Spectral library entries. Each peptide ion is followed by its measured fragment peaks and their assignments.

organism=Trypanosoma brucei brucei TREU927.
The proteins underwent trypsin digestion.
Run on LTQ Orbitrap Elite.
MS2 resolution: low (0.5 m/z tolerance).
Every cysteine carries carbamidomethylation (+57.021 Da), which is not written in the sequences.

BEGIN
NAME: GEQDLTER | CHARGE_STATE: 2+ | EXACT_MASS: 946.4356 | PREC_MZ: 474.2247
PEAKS
159.1 : 0.08 a2
170.1 : 0.05 b2-NH3
175.2 : 0.04 y1
185.2 : 0.04
187.1 : 0.33 b2
188.1 : 0.07
213.2 : 0.07
215.1 : 0.15
288.2 : 0.04
304.3 : 0.19 y2
315.2 : 0.11 b3
354.6 : 0.04
371.4 : 0.05
372.3 : 0.39
381.2 : 1.00 y6++
405.3 : 0.34 y3
406.3 : 0.04 y3 M+1
430.3 : 0.05 b4
441.2 : 0.05
456.4 : 0.11
457.2 : 0.05
465.1 : 0.65 parent-H2O++
465.8 : 0.32
518.3 : 0.10 y4
519.3 : 0.04 y4 M+1
526.3 : 0.04 b5-NH3
543.2 : 0.15 b5
544.3 : 0.06 b5 M+1
575.5 : 0.10
576.4 : 0.14
633.5 : 0.27 y5
634.4 : 0.05 y5 M+1
644.5 : 0.10 b6
731.6 : 0.13
732.6 : 0.44
733.6 : 0.09
736.4 : 0.23
743.4 : 0.07 y6-H2O
761.5 : 0.30 y6
762.5 : 0.09 y6 M+1
END
Confidence: secure

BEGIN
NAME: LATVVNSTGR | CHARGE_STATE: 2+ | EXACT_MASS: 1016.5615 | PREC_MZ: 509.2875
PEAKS
286.3 : 0.04 b3
367.2 : 0.08 b4-H2O
385.2 : 0.03 b4
406.5 : 0.03
408.4 : 0.08
417.3 : 0.12 y8++
420.2 : 0.04 y4
452.5 : 0.04
466.4 : 0.06 b5-H2O
481.1 : 0.03
482.5 : 0.03
484.4 : 0.04 b5
486.6 : 0.04
488.3 : 0.03
489.1 : 0.03
490.4 : 0.04
491.5 : 0.10
492.3 : 0.03
493.6 : 0.03
494.7 : 0.03
496.9 : 0.06
497.7 : 0.03
499.5 : 0.10
500.4 : 1.00 parent-H2O++
501.3 : 0.03
534.3 : 0.11 y5
575.5 : 0.03
610.2 : 0.05
611.1 : 0.03
633.4 : 0.16 y6
634.5 : 0.04 y6 M+1
675.6 : 0.03
676.6 : 0.06
689.7 : 0.03
690.4 : 0.04
698.2 : 0.03
699.2 : 0.06
732.6 : 0.04
833.5 : 0.10 y8
834.5 : 0.04 y8 M+1
END
Confidence: secure

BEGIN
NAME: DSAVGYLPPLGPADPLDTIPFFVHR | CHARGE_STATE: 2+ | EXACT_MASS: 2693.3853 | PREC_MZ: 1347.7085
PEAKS
558.4 : 0.04 y4
646.5 : 0.04
648.4 : 0.39
661.4 : 0.04
706.4 : 0.05 b7
802.5 : 0.28 y6
803.5 : 0.08 b8
858.6 : 0.04
973.6 : 0.04
986.6 : 0.06
995.2 : 1.00 y18++
996.2 : 0.04
1013.5 : 0.06 b10
1016.7 : 0.55 y8
1017.6 : 0.19 y8 M+1
1051.8 : 0.07 y19++
1070.7 : 0.05 b11
1131.7 : 0.05 y9
1161.8 : 0.07 y21++
1167.7 : 0.05 b12
1187.9 : 0.04
1238.8 : 0.04 b13
1290.6 : 0.12 y24++
1299.2 : 0.05
1323.8 : 0.11 y11-H2O
1324.9 : 0.11 y11-NH3
1326.0 : 0.06 y11-NH3 M+1
1353.8 : 0.07 b14
1404.4 : 0.05
1456.8 : 0.04 y12
1625.0 : 0.10 y14
1625.9 : 0.09 y14 M+1
1681.9 : 0.12 y15
1682.9 : 0.10 y15 M+1
1795.2 : 0.04 y16
1892.1 : 0.05 y17
1893.0 : 0.07 b19
1972.1 : 0.05
1989.1 : 0.39 y18
1990.1 : 0.34
END
Confidence: probable

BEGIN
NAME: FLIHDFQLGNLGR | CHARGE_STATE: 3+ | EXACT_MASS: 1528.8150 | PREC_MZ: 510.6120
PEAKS
232.2 : 0.24 y2
233.2 : 0.20
261.2 : 0.22 b2
315.5 : 0.20 y6++
345.3 : 0.14 y3
373.4 : 0.18
379.6 : 0.08 y7++
395.8 : 0.36
420.4 : 0.09
434.9 : 0.07
437.4 : 0.16
442.7 : 0.18
443.5 : 0.10
451.4 : 1.00 b7++
452.7 : 0.14 y8++
459.3 : 0.45 y4
460.4 : 0.10 y4 M+1
476.6 : 0.07
479.7 : 0.08
485.2 : 0.30
492.6 : 0.07
494.0 : 0.34
498.2 : 0.16
499.3 : 0.79
516.4 : 0.85 y5
517.4 : 0.22 y5 M+1
527.6 : 0.15 b9-H2O++
536.3 : 0.13 b9++
579.5 : 0.09
593.7 : 0.21 b10++
612.5 : 0.09 y6-NH3
626.8 : 0.24
627.5 : 0.10
629.5 : 0.48 y6
630.5 : 0.24 y6 M+1
635.3 : 0.37 y11++
636.2 : 0.14
650.2 : 0.20 b11++
773.5 : 0.10 b6
901.5 : 0.44 b7
END
Confidence: secure

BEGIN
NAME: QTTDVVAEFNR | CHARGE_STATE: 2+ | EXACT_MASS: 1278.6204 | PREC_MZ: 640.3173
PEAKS
225.2 : 0.03
289.2 : 0.02 y2
428.2 : 0.02 b4-H2O
429.1 : 0.11 b4-NH3
430.2 : 0.03 b4-NH3 M+1
436.2 : 0.16 y3
437.2 : 0.02 y3 M+1
500.3 : 0.03
504.9 : 0.02
527.3 : 0.02 b5-H2O
528.2 : 0.14 b5-NH3
540.3 : 0.04
545.3 : 0.02 b5
565.3 : 0.08 y4
602.0 : 0.05
609.2 : 0.07
610.4 : 0.02
619.4 : 0.03
622.5 : 0.14
623.3 : 0.02
626.6 : 0.02
627.3 : 0.08 b6-NH3
628.4 : 0.02 b6-NH3 M+1
631.4 : 1.00 parent-H2O++
632.2 : 0.02
669.3 : 0.04
698.4 : 0.02 b7-NH3
735.3 : 0.18 y6
736.3 : 0.04 y6 M+1
738.4 : 0.05
748.2 : 0.02
834.4 : 0.04 y7
869.5 : 0.03
1008.5 : 0.06
1009.5 : 0.03
1050.5 : 0.03 y9
1103.7 : 0.03
1104.6 : 0.02
1121.7 : 0.03
1122.6 : 0.02
END
Confidence: secure

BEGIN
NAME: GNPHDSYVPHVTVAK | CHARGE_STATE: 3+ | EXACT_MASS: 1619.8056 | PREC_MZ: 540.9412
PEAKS
235.1 : 0.04
252.1 : 0.02
333.2 : 0.02
376.4 : 0.20 y7++
413.3 : 0.02
420.3 : 0.02
421.8 : 0.07
451.8 : 0.03
455.0 : 0.03
478.0 : 0.05
484.2 : 1.00 b9++ or y13+++
515.1 : 0.07
516.4 : 0.05
517.4 : 0.06 y5
529.8 : 0.02
531.4 : 0.18
564.2 : 0.02
565.3 : 0.02
602.6 : 0.02
608.6 : 0.09 y11++
617.1 : 0.03
652.5 : 0.04
654.5 : 0.04 y6
659.5 : 0.05
660.5 : 0.05
677.0 : 0.11 y12++
681.8 : 0.03
688.8 : 0.02
693.7 : 0.02
725.6 : 0.20 y13++
726.5 : 0.03
737.8 : 0.06
738.6 : 0.05
746.5 : 0.04
747.5 : 0.04
751.6 : 0.17 y7
752.6 : 0.06 y7 M+1
771.4 : 0.04 b7
870.5 : 0.06 b8
871.5 : 0.02 b8 M+1
END
Confidence: secure